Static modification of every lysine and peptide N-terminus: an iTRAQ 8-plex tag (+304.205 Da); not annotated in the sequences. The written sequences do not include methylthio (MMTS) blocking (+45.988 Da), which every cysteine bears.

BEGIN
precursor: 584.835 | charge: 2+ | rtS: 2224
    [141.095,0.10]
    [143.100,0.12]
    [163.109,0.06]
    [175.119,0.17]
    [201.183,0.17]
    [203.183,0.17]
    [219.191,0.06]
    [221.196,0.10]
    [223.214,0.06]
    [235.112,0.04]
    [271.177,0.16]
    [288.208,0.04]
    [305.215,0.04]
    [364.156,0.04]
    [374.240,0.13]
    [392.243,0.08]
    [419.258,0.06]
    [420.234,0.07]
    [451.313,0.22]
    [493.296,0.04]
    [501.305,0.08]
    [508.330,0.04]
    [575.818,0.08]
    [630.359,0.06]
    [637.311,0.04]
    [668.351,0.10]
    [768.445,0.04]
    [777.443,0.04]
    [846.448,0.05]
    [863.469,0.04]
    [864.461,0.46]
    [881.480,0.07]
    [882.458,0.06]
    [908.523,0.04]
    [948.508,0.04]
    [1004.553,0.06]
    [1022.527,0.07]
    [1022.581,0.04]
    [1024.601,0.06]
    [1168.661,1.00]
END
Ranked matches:
  SFEVNLR (prob. 0.95)
PTMs: only the fixed ones
Elemental formula: C45[13C]7H85N14[15N]O15
Calculated mass: 1167.6555 Da
Matched intensity: 41%
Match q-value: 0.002
Protein match: L-xylulose reductase (DCXR, Q7Z4W1)
Residues: 103-109
Order taken from the database: V4-N5
Interpreted peaks: parent at 1168.66; y1 at 175.12; y2-NH3 at 271.18; b3 at 668.35; b1 at 392.24; y4 at 501.31; b5 at 881.48; y5 at 630.36; y2 at 288.21; b5-H2O at 863.47

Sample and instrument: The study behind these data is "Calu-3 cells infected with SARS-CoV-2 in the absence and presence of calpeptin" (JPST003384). Sample organism: Homo sapiens. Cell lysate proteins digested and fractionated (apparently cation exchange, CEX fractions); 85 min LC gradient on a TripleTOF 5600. Conditions of this sample: strain: Calu-3; material: cells. enzyme=trypsin. These spectra were measured on TripleTOF 5600.